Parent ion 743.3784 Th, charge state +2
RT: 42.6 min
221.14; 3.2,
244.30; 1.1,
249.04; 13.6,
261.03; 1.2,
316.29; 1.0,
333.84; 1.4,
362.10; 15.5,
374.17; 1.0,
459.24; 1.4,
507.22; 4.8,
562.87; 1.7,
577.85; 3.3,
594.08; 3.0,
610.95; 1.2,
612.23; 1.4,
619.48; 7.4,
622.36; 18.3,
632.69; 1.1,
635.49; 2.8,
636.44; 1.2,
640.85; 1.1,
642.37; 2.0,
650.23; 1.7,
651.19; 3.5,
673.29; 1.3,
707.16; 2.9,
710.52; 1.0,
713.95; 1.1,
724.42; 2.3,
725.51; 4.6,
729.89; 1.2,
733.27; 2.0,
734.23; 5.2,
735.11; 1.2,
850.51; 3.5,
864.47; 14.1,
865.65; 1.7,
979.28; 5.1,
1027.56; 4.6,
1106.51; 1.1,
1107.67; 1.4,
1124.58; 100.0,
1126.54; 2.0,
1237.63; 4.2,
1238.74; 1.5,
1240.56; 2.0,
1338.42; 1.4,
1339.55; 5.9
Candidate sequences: no peptide assigned
Neutral mass: 1484.742 Da

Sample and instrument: Species in the dataset: Acetobacterium wieringae and Anaerotignum neopropionicum DSM 3847. Experimental condition: strain: Acetobacterium wieringae strain JM + Anaerotignum neopropionicum DSM 3847; material: cell pellet; treatment: carbon monoxide with 20 mM acetate; medium: basal medium with 1 mM formate, 0.1 g/L yeast extract, 20 mM acetate, CO/N2/CO2 (50:30:20) headspace; time: day 15; extract: SDS lysate, in-gel trypsin digest; fraction: gel slice 3. The proteins were cleaved with trypsin. Measured on LTQ Orbitrap (CID). Expect fragment mass errors of up to 0.5 m/z.